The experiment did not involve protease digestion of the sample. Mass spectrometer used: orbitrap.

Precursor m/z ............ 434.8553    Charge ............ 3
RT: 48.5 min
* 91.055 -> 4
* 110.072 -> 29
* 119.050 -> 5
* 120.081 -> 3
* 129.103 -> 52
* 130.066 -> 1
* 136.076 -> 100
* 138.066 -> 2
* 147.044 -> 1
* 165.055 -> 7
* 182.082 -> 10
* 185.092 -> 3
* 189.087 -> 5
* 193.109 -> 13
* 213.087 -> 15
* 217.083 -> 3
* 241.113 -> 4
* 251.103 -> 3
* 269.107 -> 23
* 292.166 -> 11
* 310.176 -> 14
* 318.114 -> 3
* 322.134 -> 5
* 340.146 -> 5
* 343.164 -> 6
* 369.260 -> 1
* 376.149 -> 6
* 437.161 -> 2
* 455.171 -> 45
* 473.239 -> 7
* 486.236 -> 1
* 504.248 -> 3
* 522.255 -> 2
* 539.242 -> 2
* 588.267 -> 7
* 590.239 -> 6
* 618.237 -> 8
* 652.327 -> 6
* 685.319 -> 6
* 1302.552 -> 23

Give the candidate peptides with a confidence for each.
HMADYPDYKY (confidence 0.99)

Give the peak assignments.
y1+ 182.082, y2+ 310.176, y3+ 473.239, y4+ 588.267, y5+ 685.319, y5++ 343.164, b2+ 269.107, b3+ 340.146, b4+ 455.171, b5+ 618.237, y2-H2O+ 292.166, b3-H2O+ 322.134, b4-H2O+ 437.161, a2+ 241.113, a5+ 590.239, p+ 1302.552, int. PD-CO 185.092, int. PD 213.087, int. MAD 318.114, int. DYP 376.149, int. PDYK 504.248, Imm-H 110.072, Imm-Y 136.076

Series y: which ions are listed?
y1, y2, y3, y4 and y5.

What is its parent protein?
Transcription factor SOX-11 (SOX11, P35716), residues 109 to 118 (other genes whose proteins hold it: 2).